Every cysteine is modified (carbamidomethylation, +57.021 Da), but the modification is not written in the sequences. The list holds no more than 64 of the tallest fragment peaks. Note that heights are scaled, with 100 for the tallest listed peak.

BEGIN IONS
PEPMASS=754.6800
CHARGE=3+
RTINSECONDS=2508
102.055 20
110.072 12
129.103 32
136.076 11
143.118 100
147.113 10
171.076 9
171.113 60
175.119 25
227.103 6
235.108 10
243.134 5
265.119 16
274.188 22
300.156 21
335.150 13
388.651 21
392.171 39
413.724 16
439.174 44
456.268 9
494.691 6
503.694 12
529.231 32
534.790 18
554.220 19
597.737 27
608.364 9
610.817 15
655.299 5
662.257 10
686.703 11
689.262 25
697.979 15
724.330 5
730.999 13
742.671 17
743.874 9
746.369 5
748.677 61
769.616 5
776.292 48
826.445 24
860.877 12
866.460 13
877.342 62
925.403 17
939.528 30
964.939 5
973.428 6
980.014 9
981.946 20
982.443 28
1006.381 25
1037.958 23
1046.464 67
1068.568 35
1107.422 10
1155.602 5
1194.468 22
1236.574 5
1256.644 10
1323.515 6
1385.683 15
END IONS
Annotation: 175.12 = y1, 335.15 = y2, 392.17 = y3, 529.23 = y4, 265.12 = y4++, 689.26 = y5, 776.29 = y6, 388.65 = y6++, 877.34 = y7, 439.17 = y7++, 1006.38 = y8, 503.69 = y8++, 1107.42 = y9, 554.22 = y9++, 1194.47 = y10, 597.74 = y10++, 1323.52 = y11, 662.26 = y11++, 860.88 = y14++, 925.40 = y15++, 981.95 = y16++, 1046.46 = y17++, 697.98 = y17+++, 731.00 = y18+++, 171.11 = b2, 300.16 = b3, 826.45 = b7, 413.72 = b7++, 939.53 = b8, 1068.57 = b9, 534.79 = b9++, 1155.60 = b10, 1256.64 = b11, 1385.68 = b12, 743.87 = b13++, 494.69 = y8-H2O++, 973.43 = y16-NH3++, 1037.96 = y17-NH3++, 143.12 = a2, 748.68 = precursor-H2O+++, 243.13 = int. EL, 102.06 = immonium E, 110.07 = immonium H, 982.44 = y16++ isotope
Candidates: {"AVELERQIESTETSCHGCR": "99%"}
Modifications: only the fixed ones
Formula: C89H148N30O35S2
Monoisotopic mass: 2261.0165 Da
Mass error: +0.7 ppm
Share of listed intensity explained: 84%
Protein's organism: Homo sapiens
Observed mass: 2261.018 Da
Order not shown by the fragments: R6-Q7

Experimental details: The specimen is from Homo sapiens. The sample: strain: K562; material: cytoplasmic fraction; extract: total protein; method: nanoLC-MS/MS Q Exactive Plus, data-dependent. Proteins were cut into peptides with trypsin. Peptides were fragmented with HCD.